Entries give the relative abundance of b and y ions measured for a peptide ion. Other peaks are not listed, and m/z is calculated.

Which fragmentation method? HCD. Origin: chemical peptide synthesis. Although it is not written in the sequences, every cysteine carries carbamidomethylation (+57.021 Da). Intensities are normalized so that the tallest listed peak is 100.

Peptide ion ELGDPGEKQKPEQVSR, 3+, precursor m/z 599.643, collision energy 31
175.119 2 y1
243.134 4 b2
262.151 2 y2
300.155 1 b3
358.190 10 y6(2+)
361.219 2 y3
415.182 2 b4
422.238 1 y7(2+)
486.267 1 y8(2+)
489.278 4 y4
550.315 6 y9(2+)
614.836 2 y10(2+)
618.321 2 y5
643.347 9 y11(2+)
691.873 100 y12(2+)
715.373 27 y6
749.386 2 y13(2+)
777.897 22 y14(2+)
843.468 6 y7
971.527 4 y8
1099.622 1 y9

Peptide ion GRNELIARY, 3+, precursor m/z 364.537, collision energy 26
182.081 3 y1
214.130 3 b2
229.111 5 b4(2+)
261.655 5 y4(2+)
285.653 5 b5(2+)
338.182 4 y2
409.219 81 y3
457.215 76 b4
522.303 100 y4
570.299 49 b5
635.388 5 y5
683.383 1 b6

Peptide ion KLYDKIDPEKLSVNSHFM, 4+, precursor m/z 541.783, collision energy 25
150.058 41 y1
242.186 6 b2
297.127 23 y2
381.231 8 b6(2+)
438.745 78 b7(2+)
467.726 7 y8(2+)
520.277 6 b4
615.840 10 b10(2+)
623.335 31 b16(3+)
635.261 12 y5
641.649 23 y16(3+)
644.821 100 y11(2+)
648.372 6 b5
672.358 16 b17(3+)
679.343 36 y17(3+)
702.335 21 y12(2+)
821.361 10 y7
934.445 15 y8

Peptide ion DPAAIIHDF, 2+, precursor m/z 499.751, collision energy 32
166.086 47 y1
213.087 56 b2
281.113 7 y2
284.124 52 b3
355.161 25 b4
359.698 5 b7(2+)
418.172 100 y3
442.237 15 y8(2+)
468.245 9 b5
531.256 42 y4
644.340 22 y5
715.377 39 y6
786.414 36 y7

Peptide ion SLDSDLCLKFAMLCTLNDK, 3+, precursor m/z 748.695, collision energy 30
147.113 15 y1
201.123 63 b2
262.140 9 y2
316.150 17 b3
376.183 22 y3
403.182 5 b4
432.218 3 y7(2+)
489.267 8 y4
518.209 6 b5
590.314 19 y5
670.839 11 y11(2+)
727.381 7 y12(2+)
750.345 36 y6
807.396 15 y13(2+)
863.429 26 y7
863.938 19 y14(2+)
921.452 12 y15(2+)
964.968 24 y16(2+)
994.470 26 y8
1022.481 100 y17(2+)
1065.507 22 y9
1212.575 24 y10
1340.670 9 y11
1381.649 4 b12
1453.754 7 y12

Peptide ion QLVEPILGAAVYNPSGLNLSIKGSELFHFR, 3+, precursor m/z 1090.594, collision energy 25
175.119 8 y1
242.150 44 b2
322.187 5 y2
341.218 36 b3
459.246 6 y3
470.261 30 b4
567.314 3 b5
606.315 6 y4
680.398 9 b6
719.399 5 y5
774.420 4 y13(2+)
793.482 13 b7
848.441 5 y6
850.503 4 b8
921.540 5 b9
935.473 5 y7
951.515 31 y17(2+)
992.495 16 y8
1008.537 18 y18(2+)
1090.068 38 y19(2+)
1120.590 10 y9
1139.603 24 y20(2+)
1175.121 36 y21(2+)
1210.640 25 y22(2+)
1233.674 4 y10
1239.150 77 y23(2+)
1295.693 46 y24(2+)
1320.706 7 y11
1352.234 6 y25(2+)
1400.761 100 y26(2+)
1433.790 3 y12
1465.282 29 y27(2+)
1465.805 41 b14
1514.816 16 y28(2+)
1547.833 4 y13
1902.023 6 y17